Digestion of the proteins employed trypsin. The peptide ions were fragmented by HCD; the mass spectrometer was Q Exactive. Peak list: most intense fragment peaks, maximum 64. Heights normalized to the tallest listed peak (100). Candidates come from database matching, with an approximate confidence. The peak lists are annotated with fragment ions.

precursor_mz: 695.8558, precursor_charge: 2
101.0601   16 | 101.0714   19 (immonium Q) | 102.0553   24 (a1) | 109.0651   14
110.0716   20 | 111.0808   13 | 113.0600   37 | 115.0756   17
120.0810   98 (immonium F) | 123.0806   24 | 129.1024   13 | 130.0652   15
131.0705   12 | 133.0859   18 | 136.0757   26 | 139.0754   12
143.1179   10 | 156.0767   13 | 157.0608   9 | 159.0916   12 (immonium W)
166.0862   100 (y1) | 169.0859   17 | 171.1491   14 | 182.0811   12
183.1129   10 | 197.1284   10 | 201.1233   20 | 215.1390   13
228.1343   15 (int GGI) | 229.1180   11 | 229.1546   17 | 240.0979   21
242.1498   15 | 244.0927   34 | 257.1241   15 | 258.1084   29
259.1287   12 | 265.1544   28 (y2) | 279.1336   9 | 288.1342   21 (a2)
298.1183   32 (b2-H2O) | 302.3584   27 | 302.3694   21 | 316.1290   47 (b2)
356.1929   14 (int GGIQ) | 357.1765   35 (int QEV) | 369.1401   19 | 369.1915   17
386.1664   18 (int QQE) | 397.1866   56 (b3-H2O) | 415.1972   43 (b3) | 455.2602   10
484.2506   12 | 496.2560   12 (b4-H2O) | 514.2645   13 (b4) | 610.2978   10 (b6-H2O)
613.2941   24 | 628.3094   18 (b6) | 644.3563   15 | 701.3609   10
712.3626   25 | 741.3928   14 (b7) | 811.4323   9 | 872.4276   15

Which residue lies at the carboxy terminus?
Phenylalanine [F].

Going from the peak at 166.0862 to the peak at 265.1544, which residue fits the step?
The spacing of 99.0682 matches valine (V), whose residue mass is 99.0684.

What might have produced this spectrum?
  EWVVGGIQQEVF, firm, 99%

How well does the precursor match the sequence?
m/z (calc) = 695.8537; error = +3.0 ppm.

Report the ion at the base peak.
The peak at m/z 166.0862 belongs to y1, i.e. the last residue (F), charge 1+.

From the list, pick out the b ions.
b2, b3, b4, b6 and b7.